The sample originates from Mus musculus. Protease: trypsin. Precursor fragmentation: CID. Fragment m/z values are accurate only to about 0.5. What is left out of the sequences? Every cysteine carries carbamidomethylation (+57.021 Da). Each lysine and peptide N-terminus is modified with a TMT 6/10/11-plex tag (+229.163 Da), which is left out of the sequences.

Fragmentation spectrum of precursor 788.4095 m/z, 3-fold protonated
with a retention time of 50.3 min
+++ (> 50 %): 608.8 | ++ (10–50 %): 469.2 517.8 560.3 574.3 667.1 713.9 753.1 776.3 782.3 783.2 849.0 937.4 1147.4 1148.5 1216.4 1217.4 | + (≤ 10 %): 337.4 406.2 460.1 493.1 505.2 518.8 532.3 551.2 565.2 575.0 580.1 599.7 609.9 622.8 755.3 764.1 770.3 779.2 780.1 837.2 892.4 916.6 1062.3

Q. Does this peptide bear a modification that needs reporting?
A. No modification to report.

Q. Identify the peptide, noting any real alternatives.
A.
  STGGPPGPGPLPGPQGLSSSSGSR (confident, 99%)

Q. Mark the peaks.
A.
- y(4), 406.2
- b(9)++, 469.2
- y(5), 493.1
- b(10)++, 517.8
- b(4), 532.3
- y(12)-H2O++, 551.2
- y(12)++, 560.3
- b(11)++, 574.3
- y(6), 580.1
- y(13)-H2O++, 599.7
- y(13)++, 608.8
- b(12)++, 622.8
- y(7), 667.1
- y(15)++, 713.9
- y(8), 780.1
- b(7), 783.2
- y(9), 837.2
- b(17)++, 849.0
- b(18)++, 892.4
- y(20)++, 916.6
- b(9), 937.4
- y(11), 1062.3
- b(11), 1147.4
- b(11) M+1, 1148.5
- y(13), 1216.4
- y(13) M+1, 1217.4

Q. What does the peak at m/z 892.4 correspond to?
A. m/z 892.4 is labelled b(18)++, which refers to the first 18 residues (STGGPPGPGPLPGPQGLS), charge 2+.

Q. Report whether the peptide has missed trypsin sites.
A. None present.